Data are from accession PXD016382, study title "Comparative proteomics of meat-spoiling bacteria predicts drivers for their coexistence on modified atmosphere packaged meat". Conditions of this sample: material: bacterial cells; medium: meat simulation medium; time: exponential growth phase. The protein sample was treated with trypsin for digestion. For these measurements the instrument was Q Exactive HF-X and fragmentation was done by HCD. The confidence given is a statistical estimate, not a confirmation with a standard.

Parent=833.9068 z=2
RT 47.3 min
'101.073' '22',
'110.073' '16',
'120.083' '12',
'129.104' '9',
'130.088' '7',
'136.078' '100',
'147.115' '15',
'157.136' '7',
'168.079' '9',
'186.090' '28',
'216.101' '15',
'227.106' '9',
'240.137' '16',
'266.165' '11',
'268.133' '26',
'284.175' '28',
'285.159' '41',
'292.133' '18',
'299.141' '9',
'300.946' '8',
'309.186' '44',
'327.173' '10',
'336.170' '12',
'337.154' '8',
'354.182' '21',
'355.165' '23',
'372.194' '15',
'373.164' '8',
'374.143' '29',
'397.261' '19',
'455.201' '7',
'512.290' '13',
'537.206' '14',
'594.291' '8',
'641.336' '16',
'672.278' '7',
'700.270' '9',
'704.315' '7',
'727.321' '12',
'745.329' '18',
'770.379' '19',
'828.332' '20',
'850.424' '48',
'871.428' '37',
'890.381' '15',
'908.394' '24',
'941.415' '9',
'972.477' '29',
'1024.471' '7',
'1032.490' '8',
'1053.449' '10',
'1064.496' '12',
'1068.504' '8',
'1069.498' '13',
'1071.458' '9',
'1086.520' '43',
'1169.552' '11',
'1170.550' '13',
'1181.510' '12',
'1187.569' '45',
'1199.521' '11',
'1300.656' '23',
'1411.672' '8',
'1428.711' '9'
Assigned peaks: 147.12 = y1 +K, 850.42 = y8, 129.10 = y1-H2O, 130.09 = y1-NH3, 1024.47 = b10-H2O, 157.14 = a2, 120.08 = immonium F
Best hit: AIEEM(+15.99)NIPAGEAFMK [60%]